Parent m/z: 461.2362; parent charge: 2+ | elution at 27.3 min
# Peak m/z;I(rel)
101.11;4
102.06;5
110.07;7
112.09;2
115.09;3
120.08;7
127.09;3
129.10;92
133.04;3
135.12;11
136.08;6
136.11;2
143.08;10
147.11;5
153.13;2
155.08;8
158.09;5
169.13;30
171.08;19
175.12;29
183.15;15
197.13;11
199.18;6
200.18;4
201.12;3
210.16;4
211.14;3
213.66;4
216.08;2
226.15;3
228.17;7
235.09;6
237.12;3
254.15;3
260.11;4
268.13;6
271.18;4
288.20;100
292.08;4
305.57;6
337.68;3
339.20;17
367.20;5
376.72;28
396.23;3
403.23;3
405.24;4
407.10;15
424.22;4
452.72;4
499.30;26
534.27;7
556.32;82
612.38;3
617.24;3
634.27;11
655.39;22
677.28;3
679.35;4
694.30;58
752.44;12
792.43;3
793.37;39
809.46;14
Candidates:
1) KVC[Carbamidomethyl]MDLR (very high)
Precursor error: +0.7 ppm; Matched intensity: 37%; Cleavages seen: 6 of 6; From protein: Troponin I, fast skeletal muscle (Tnni2, P13412); Residues: 132-138; Taxon: Mus musculus; Specificity: one end was not made by the enzyme; Order taken from the database: none
Assignments: 175.12 (y1); 288.20 (y2); 403.23 (y3); 534.27 (y4); 694.30 (y5); 793.37 (y6); 228.17 (b2); 634.27 (b5); 158.09 (y1-NH3); 271.18 (y2-NH3); 677.28 (y5-NH3); 210.16 (b2-H2O); 211.14 (b2-NH3); 617.24 (b5-NH3); 101.11 (a1); 200.18 (a2); 452.72 (parent-NH3 2+); 407.10 (internal C[Carbamidomethyl]MD); 112.09 (immonium R-NH3); 133.04 (immonium C(cam))

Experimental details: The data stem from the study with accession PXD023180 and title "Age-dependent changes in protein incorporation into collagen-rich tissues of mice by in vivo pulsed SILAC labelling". The sample under study is from Mus musculus. Bone/cartilage: DTT/IAA, 4 M GuHCl, trypsin; plasma and cryomilled skin: urea/SDS extraction, methanol/chloroform precipitation, trypsin; C18 SPE. Nano-LC (50 cm EASY-Spray, 60 min gradient) on Orbitrap Fusion Lumos or Q Exactive HF. Sample conditions: treatment: pulsed SILAC heavy lysine diet. Digest: trypsin. Fragmentation type: HCD.